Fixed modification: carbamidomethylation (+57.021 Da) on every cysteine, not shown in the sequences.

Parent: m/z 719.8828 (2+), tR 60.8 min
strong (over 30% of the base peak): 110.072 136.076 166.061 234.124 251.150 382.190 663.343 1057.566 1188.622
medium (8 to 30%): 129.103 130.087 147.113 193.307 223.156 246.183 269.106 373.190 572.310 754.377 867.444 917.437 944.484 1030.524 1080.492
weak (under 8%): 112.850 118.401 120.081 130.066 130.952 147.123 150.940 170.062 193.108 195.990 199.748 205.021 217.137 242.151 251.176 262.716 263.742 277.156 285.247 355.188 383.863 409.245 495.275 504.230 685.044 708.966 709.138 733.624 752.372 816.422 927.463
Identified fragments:
ion	m/z
y1+	147.113
y2+	246.183
y3+	409.245
y4+	572.310
y6+	816.422
y7+	944.484
y8+	1057.566
y9+	1188.622
y10++	663.343
b2+	251.150
b3+	382.190
b4+	495.275
b6+	754.377
b8+	1030.524
y1-H2O+	129.103
y1-NH3+	130.087
y7-NH3+	927.463
a2+	223.156
internal-IQ	242.151
internal-HM	269.106
internal-LY	277.156
internal-MIQ	373.190
internal-MIQM	504.230
immonium H	110.072
immonium Y	136.076
Interpretation: IHMIQMLYYVK
Confidence: secure, 99%
Elemental formula: C68H107N15O15S2; Theoretical neutral mass: 1437.7512 Da; Explained intensity: 72%; Cleavages seen: 10 of 10; Protein's organism: Homo sapiens; Observed mass: 1437.751 Da

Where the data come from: Source species: Homo sapiens. For these spectra the fragmentation method was HCD.